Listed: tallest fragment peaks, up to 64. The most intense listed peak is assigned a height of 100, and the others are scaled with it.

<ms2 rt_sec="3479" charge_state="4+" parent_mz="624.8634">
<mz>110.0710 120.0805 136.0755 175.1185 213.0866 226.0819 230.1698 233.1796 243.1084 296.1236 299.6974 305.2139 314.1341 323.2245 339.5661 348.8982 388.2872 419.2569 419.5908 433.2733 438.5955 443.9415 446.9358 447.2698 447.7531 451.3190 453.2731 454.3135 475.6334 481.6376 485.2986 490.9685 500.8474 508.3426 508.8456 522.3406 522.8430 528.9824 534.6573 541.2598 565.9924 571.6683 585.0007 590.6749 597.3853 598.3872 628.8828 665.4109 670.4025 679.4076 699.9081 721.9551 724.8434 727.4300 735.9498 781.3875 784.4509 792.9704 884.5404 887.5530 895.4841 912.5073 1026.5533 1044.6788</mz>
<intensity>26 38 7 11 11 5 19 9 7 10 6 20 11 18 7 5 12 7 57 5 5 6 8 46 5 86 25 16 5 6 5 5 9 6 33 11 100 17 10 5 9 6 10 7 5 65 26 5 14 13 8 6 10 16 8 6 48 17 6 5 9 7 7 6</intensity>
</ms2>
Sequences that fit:
* (tmtpro)-K(tmtpro)LGHPDTLNQGEFK(tmtpro) (confidence 0.99)
PTMs: a TMTpro tag on the N-terminus, a TMTpro tag on K1 and a TMTpro tag on K14
Formula: C94[13C]21H185N23[15N]6O31
Calculated mass: 2495.4318 Da
Precursor error: -2.9 ppm
Share of listed intensity explained: 69%
Bond coverage: 10 of 13
Termini: one end was not made by the enzyme
Order taken from the database: K1-G3, P5-D6
Identified fragments: {"imm H": 110.0710, "imm F": 120.0805, "int PD": 213.0866, "int NQ": 243.1084, "int PDT-H2O": 296.1236, "y2(2+)": 299.6974, "whole tag": 305.2139, "int PDT": 314.1341, "b4(3+)": 348.8982, "b6(3+)": 419.5908, "y5-H2O(2+)": 447.7531, "y1": 451.3190, "b7(3+)": 453.2731, "b3(2+)": 454.3135, "b8(3+)": 490.9685, "b4(2+)": 522.8430, "b9(3+)": 528.9824, "int PDTLN": 541.2598, "b10(3+)": 571.6683, "b11(3+)": 590.6749, "y2": 598.3872, "b6(2+)": 628.8828, "b7-H2O(2+)": 670.4025, "b7(2+)": 679.4076, "y3": 727.4300, "b8(2+)": 735.9498, "y4": 784.4509, "b9(2+)": 792.9704, "y5-NH3": 895.4841, "y5": 912.5073, "y6": 1026.5533, "b4": 1044.6788}

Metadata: Organism of origin: Homo sapiens. Digestion enzyme: trypsin. Setup: Orbitrap Exploris 480, HCD.